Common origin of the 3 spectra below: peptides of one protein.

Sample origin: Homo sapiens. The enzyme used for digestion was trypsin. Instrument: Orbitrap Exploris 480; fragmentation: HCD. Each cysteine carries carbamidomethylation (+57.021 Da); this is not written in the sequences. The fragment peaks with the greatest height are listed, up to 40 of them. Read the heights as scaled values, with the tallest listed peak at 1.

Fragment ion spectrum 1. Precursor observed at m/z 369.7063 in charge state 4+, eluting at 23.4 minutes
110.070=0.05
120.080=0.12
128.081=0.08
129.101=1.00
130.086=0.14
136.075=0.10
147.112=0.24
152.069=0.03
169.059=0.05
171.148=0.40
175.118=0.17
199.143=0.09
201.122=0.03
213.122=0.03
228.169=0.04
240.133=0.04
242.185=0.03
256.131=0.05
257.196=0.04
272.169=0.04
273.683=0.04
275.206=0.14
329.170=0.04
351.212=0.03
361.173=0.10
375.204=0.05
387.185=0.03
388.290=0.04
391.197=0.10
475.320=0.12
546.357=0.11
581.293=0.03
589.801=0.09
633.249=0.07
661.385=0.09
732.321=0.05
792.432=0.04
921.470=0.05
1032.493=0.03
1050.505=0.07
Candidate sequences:
1. VVVKEEMDASIKK: 0.99
Ions assigned:
110.070=0.05 = n/a
120.080=0.12 = n/a
128.081=0.08 = n/a
129.101=1.00 = y1-H2O
130.086=0.14 = y1-NH3
136.075=0.10 = n/a
147.112=0.24 = y1
152.069=0.03 = n/a
169.059=0.05 = n/a
171.148=0.40 = a2
175.118=0.17 = n/a
199.143=0.09 = b2
201.122=0.03 = int(SI)
213.122=0.03 = n/a
228.169=0.04 = int(VK)
240.133=0.04 = n/a
242.185=0.03 = int(IK)
256.131=0.05 = n/a
257.196=0.04 = y2-H2O
272.169=0.04 = n/a
273.683=0.04 = y5²⁺
275.206=0.14 = y2
329.170=0.04 = n/a
351.212=0.03 = n/a
361.173=0.10 = n/a
375.204=0.05 = n/a
387.185=0.03 = int(KEE)
388.290=0.04 = y3
391.197=0.10 = n/a
475.320=0.12 = y4
546.357=0.11 = y5
581.293=0.03 = y10-NH3²⁺
589.801=0.09 = y10²⁺
633.249=0.07 = n/a
661.385=0.09 = y6
732.321=0.05 = n/a
792.432=0.04 = y7
921.470=0.05 = y8
1032.493=0.03 = y9-H2O
1050.505=0.07 = y9

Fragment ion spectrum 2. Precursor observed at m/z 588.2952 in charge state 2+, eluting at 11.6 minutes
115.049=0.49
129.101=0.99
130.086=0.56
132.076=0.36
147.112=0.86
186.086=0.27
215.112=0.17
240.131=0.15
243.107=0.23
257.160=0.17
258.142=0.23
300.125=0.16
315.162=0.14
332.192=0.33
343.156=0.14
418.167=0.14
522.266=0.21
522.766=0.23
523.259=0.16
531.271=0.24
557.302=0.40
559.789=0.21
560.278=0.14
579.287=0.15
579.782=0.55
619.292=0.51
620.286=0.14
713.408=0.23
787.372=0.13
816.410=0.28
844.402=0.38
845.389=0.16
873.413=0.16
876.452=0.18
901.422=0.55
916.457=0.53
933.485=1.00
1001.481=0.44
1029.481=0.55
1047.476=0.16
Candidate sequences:
1. GGQGYRPQGQK: 0.99
Ions assigned:
115.049=0.49 = b2
129.101=0.99 = y1-H2O
130.086=0.56 = y1-NH3
132.076=0.36 = n/a
147.112=0.86 = y1
186.086=0.27 = int(GQ)
215.112=0.17 = a3
240.131=0.15 = n/a
243.107=0.23 = b3
257.160=0.17 = y2-H2O
258.142=0.23 = y2-NH3
300.125=0.16 = b4
315.162=0.14 = y3-NH3
332.192=0.33 = y3
343.156=0.14 = n/a
418.167=0.14 = n/a
522.266=0.21 = n/a
522.766=0.23 = y9-NH3²⁺
523.259=0.16 = n/a
531.271=0.24 = y9²⁺
557.302=0.40 = y5
559.789=0.21 = y10²⁺
560.278=0.14 = n/a
579.287=0.15 = parent-H2O²⁺
579.782=0.55 = parent-NH3²⁺
619.292=0.51 = b6
620.286=0.14 = n/a
713.408=0.23 = y6
787.372=0.13 = n/a
816.410=0.28 = a8
844.402=0.38 = b8
845.389=0.16 = n/a
873.413=0.16 = n/a
876.452=0.18 = n/a
901.422=0.55 = b9
916.457=0.53 = y8-NH3
933.485=1.00 = y8
1001.481=0.44 = a10
1029.481=0.55 = b10
1047.476=0.16 = n/a

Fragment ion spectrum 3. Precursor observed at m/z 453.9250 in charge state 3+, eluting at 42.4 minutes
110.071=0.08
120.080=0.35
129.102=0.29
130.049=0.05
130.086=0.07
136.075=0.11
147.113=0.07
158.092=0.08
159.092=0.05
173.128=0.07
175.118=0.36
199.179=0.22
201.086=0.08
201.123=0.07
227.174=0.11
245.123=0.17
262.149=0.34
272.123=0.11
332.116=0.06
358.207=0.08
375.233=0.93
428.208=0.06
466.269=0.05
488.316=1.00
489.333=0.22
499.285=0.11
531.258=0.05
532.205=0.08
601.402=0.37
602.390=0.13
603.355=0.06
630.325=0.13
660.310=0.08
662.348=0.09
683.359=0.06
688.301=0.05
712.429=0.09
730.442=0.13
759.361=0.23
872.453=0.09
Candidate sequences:
1. VKAEAMEILLSR: 0.98
Ions assigned:
110.071=0.08 = n/a
120.080=0.35 = n/a
129.102=0.29 = n/a
130.049=0.05 = n/a
130.086=0.07 = n/a
136.075=0.11 = n/a
147.113=0.07 = n/a
158.092=0.08 = y1-NH3
159.092=0.05 = n/a
173.128=0.07 = int(LS-CO)
175.118=0.36 = y1
199.179=0.22 = int(IL-CO)
201.086=0.08 = int(AE)
201.123=0.07 = int(LS)
227.174=0.11 = int(IL)
245.123=0.17 = y2-NH3
262.149=0.34 = y2
272.123=0.11 = int(AEA)
332.116=0.06 = n/a
358.207=0.08 = y3-NH3
375.233=0.93 = y3
428.208=0.06 = n/a
466.269=0.05 = n/a
488.316=1.00 = y4
489.333=0.22 = n/a
499.285=0.11 = b5
531.258=0.05 = n/a
532.205=0.08 = n/a
601.402=0.37 = y5
602.390=0.13 = n/a
603.355=0.06 = n/a
630.325=0.13 = b6
660.310=0.08 = n/a
662.348=0.09 = n/a
683.359=0.06 = n/a
688.301=0.05 = n/a
712.429=0.09 = y6-H2O
730.442=0.13 = y6
759.361=0.23 = b7
872.453=0.09 = b8

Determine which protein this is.
Spermatogenesis-associated serine-rich protein 2 (SPATS2, Q86XZ4).

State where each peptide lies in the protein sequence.
VVVKEEMDASIKK (257-269), VKAEAMEILLSR (295-306), GGQGYRPQGQK (450-460).

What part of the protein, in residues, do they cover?
Out of 545 residues, 36; that is 7%.